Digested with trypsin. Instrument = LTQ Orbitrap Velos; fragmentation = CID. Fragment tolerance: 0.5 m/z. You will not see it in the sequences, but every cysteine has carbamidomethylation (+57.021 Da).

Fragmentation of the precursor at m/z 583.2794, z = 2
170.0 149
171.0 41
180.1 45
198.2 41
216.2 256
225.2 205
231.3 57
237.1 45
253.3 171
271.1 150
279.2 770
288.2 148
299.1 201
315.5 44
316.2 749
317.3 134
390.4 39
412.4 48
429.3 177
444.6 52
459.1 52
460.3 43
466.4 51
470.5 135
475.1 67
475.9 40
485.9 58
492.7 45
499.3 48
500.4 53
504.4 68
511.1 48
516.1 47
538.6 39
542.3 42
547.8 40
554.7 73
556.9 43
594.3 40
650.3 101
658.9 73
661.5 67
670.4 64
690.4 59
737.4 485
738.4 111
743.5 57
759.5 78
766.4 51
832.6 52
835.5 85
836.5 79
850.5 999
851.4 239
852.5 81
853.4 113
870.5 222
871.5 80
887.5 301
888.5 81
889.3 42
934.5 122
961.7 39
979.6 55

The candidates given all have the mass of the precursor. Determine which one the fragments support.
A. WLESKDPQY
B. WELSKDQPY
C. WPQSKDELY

Which one? B, WELSKDQPY. Per candidate, the matched b and y ions number 7 for A, 12 for B and 5 for C.

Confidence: 0.99
Marked peaks: 279.2 is y(2), 288.2 is a(2), 299.1 is b(2)-NH3, 316.2 is b(2), 429.3 is b(3), 650.3 is y(5), 737.4 is y(6), 738.4 is y(6) iso1, 759.5 is b(6), 850.5 is y(7), 851.4 is y(7) iso1, 870.5 is b(7)-NH3, 871.5 is b(7)-NH3 iso1, 887.5 is b(7), 888.5 is b(7) iso1, 979.6 is y(8)